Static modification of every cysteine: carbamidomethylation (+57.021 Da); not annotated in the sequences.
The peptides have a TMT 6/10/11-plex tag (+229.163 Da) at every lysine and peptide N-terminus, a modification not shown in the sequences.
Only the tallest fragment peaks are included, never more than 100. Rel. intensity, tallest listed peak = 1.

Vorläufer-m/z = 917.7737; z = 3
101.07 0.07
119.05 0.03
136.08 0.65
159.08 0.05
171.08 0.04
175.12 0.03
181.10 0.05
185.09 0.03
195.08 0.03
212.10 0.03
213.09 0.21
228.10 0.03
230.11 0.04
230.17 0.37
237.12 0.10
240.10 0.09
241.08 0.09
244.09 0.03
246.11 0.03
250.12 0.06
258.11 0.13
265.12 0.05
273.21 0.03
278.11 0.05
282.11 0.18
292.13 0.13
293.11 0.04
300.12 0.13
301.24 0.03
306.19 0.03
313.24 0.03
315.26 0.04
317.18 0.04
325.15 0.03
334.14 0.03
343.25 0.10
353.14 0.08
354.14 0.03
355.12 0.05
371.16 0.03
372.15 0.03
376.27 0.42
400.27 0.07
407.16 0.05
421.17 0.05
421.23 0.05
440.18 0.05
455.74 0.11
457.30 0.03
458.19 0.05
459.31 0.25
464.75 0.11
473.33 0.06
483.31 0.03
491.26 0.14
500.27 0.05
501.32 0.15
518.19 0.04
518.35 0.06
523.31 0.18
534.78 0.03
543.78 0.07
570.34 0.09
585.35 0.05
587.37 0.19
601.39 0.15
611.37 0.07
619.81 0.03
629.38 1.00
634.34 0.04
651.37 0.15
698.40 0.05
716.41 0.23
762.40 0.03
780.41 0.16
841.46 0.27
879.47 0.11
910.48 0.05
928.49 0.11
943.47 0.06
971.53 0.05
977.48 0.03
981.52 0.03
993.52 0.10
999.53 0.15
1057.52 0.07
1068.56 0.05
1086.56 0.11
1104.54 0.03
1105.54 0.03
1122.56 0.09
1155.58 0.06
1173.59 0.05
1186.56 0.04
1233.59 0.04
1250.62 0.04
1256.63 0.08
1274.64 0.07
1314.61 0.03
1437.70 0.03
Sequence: LGTQPDSASSTYQENYEQM(+15.99)K 0.99
Chemical formula: C111[13C]8H185N27[15N]2O43S; Theoretical neutral mass: 2750.3111 Da; Error: -4.3 ppm; Cleavages seen: 18 of 19; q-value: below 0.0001; From protein: Methylcrotonoyl-CoA carboxylase beta chain, mitochondrial (Mccc2, Q3ULD5); Position in protein: 31-50; Species: Mus musculus; Residues the ladder does not order: P5-D6
Fragment ions:
m/z 629.38: b4
m/z 136.08: immonium Y
m/z 376.27: y1
m/z 230.17: tag ion
m/z 841.46: b6
m/z 459.31: y2-CH4SO
m/z 716.41: y4-CH4SO
m/z 213.09: internal-PD
m/z 587.37: y3-CH4SO
m/z 523.31: y2
m/z 282.11: internal-PDS-H2O
m/z 780.41: y4
m/z 651.37: y3
m/z 501.32: b3
m/z 999.53: b8
m/z 601.39: a4
m/z 258.11: internal-QE
m/z 300.12: internal-PDS
m/z 292.13: internal-YQ
m/z 1086.56: b9
m/z 879.47: y5-CH4SO
m/z 928.49: b7
m/z 993.52: y6-CH4SO
m/z 343.25: b1
m/z 237.12: internal-TY-CO
m/z 240.10: internal-QE-H2O
m/z 1122.56: y7-CH4SO
m/z 1256.63: b11-H2O
m/z 1057.52: y6
m/z 101.07: immonium Q
m/z 611.37: b4-H2O
m/z 1274.64: b11
m/z 400.27: b2
m/z 1155.58: b10-H2O
m/z 943.47: y5
m/z 250.12: internal-NY-CO
m/z 473.33: a3
m/z 159.08: internal-GT
m/z 910.48: b7-H2O
m/z 1068.56: b9-H2O
m/z 265.12: internal-TY
m/z 971.53: a8
m/z 1173.59: b10
m/z 421.17: internal-YQE
m/z 458.19: internal-PDSAS
m/z 407.16: internal-ENY
m/z 278.11: internal-NY
m/z 1186.56: y7
m/z 1250.62: y8-CH4SO
m/z 315.26: a1
m/z 293.11: internal-YE
m/z 230.11: internal-TQ
m/z 634.34: y3-NH3
m/z 762.40: y4-H2O
m/z 212.10: internal-TQ-H2O
m/z 1437.70: b12
m/z 483.31: b3-H2O
m/z 981.52: b8-H2O
m/z 371.16: internal-PDSA
m/z 185.09: internal-PD-CO
m/z 244.09: internal-EN
m/z 372.15: internal-QEN
m/z 354.14: internal-QEN-H2O
m/z 1314.61: y8
m/z 246.11: internal-SAS
m/z 228.10: internal-SAS-H2O

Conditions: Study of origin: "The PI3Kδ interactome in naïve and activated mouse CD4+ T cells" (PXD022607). Organism of origin: Mus musculus. The sample: material: CD4+ T cell blasts; extract: streptavidin affinity purification; mixed: p110δ-AviTag vs control pull-down, unstimulated vs TCR-stimulated. Proteolysis was carried out with trypsin. Precursors were fragmented using HCD; instrument: Q Exactive Plus.